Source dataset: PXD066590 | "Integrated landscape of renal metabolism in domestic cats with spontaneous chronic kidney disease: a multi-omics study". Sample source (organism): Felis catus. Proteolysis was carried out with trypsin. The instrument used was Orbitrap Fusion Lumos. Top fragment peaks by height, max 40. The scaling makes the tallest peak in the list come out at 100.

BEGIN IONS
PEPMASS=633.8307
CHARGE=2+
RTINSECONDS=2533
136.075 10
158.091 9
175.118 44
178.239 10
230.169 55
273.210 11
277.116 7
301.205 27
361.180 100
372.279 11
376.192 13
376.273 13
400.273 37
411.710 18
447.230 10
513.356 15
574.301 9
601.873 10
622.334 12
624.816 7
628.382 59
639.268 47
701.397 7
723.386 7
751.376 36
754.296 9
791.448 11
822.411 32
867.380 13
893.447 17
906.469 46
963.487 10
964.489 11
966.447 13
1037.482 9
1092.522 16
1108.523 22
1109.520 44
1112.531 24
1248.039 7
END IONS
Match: (tmt)-AVIDYN(deam)GER (99%)
Modified residues: a TMT 6/10/11-plex tag on the N-terminus and deamidation on N6; Formula: C52[13C]4H88N13[15N]O19; Calculated monoisotopic mass: 1265.6455 Da; Intensity explained: 63%; Cleavages seen: 8 of 8; Organism: Felis catus; Neutral mass: 1265.647 Da; Residues whose order the peaks leave open: none
Interpreted peaks: 136.08 [imm Y], 158.09 [y1-NH3], 175.12 [y1], 230.17 [cleaved tag], 273.21 [a1], 301.21 [b1], 361.18 [y3], 372.28 [a2], 400.27 [b2], 513.36 [b3], 624.82 [precursor-H2O^2], 628.38 [b4], 639.27 [y5], 754.30 [y6], 791.45 [b5], 867.38 [y7], 906.47 [b6], 963.49 [b7], 964.49 [b7 isotope], 966.45 [y8]